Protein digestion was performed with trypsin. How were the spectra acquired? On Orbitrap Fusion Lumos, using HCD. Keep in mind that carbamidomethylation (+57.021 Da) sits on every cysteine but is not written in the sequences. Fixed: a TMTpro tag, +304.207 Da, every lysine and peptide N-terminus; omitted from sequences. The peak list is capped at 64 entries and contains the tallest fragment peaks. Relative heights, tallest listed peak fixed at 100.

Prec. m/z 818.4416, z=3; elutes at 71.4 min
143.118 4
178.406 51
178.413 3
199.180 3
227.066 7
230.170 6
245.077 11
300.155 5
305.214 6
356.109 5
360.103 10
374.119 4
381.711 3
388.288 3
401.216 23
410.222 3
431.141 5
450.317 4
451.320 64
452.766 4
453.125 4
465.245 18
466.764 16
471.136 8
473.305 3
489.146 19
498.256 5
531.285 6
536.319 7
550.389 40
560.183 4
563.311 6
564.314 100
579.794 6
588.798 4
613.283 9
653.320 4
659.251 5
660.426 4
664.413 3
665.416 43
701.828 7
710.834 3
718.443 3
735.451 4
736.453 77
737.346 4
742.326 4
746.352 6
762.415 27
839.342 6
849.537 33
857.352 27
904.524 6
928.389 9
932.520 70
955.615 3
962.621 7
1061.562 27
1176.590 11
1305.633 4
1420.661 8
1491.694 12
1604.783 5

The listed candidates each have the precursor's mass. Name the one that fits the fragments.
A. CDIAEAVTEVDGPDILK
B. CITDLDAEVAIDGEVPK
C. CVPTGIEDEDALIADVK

C

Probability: 99%
Annotation: 227.066 (internal-ED-H2O) | 245.077 (internal-ED) | 300.155 (internal-GIE) | 305.214 (whole tag) | 356.109 (internal-EDE-H2O) | 360.103 (internal-DED) | 374.119 (internal-EDE) | 431.141 (internal-DEDA) | 451.320 (y1) | 465.245 (b1) | 473.305 (y6-NH3++) | 489.146 (internal-EDED) | 498.256 (internal-PTGIE) | 536.319 (a2) | 550.389 (y2) | 564.314 (b2) | 613.283 (internal-PTGIED) | 665.416 (y3) | 718.443 (y4-H2O) | 736.453 (y4) | 762.415 (b4) | 849.537 (y5) | 904.524 (a6) | 932.520 (b6) | 962.621 (y6) | 1061.562 (b7) | 1176.590 (b8) | 1305.633 (b9) | 1420.661 (b10) | 1491.694 (b11) | 1604.783 (b12)